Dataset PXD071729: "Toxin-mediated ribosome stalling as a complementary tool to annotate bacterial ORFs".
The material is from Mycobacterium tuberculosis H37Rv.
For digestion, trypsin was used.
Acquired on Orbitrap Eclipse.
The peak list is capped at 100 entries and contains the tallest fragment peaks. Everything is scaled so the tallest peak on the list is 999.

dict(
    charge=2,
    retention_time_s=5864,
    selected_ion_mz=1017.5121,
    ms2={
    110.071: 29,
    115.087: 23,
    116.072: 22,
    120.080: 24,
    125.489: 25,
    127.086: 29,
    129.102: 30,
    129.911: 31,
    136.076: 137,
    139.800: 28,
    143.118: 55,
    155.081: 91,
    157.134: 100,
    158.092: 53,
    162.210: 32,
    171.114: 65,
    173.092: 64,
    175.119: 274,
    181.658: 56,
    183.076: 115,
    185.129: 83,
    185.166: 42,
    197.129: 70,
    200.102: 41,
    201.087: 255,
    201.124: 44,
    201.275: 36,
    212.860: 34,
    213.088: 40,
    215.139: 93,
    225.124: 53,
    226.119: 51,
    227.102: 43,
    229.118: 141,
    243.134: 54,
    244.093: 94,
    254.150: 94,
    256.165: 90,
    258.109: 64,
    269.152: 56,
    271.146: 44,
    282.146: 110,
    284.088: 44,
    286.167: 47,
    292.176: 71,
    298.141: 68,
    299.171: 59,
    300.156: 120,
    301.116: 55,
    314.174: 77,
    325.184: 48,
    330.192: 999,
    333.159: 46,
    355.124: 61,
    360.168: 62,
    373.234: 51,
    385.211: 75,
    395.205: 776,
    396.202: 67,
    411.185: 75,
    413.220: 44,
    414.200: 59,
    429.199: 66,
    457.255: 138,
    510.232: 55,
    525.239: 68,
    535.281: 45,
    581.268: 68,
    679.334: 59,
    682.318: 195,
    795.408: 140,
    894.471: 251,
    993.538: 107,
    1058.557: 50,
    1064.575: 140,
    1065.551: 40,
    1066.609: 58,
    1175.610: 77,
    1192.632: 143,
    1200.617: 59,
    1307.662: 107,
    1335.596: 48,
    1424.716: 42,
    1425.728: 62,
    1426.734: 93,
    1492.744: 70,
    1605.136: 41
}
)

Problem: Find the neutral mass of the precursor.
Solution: That works out to 2033.010 Da: (m/z − 1.00728) × 2.

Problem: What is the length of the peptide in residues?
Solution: It has 19 residues.

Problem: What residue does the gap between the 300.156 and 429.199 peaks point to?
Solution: The step is 129.043; glutamate (E) has residue mass 129.043 and matches it.

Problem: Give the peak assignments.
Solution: Imm-Y 136.076; internal-AV-CO 143.118; y1-NH3 158.092; internal-AV 171.114; a2 173.092; y1 175.119; b2-H2O 183.076; internal-IT-H2O 197.129; internal-QA 200.102; b2 201.087; internal-VE-CO 201.124; internal-IT 215.139; internal-EL-H2O 225.124; internal-VE 229.118; internal-EL 243.134; internal-QD 244.093; b3-H2O 282.146; internal-LGQ 299.171; b3 300.156; internal-GQD 301.116; y3 395.205; b4-H2O 411.185; internal-LGQD 414.200; b4 429.199; y4 510.232; y5 581.268; y6 682.318; y7 795.408; y8 894.471; y9 993.538; y10 1064.575; y11-NH3 1175.610; y11 1192.632; y12 1307.662; y14 1492.744

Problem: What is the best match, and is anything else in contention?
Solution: EAVELGQDQAVVITADGYR
Confidence: high, 99%

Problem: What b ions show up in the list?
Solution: b2, b3 and b4.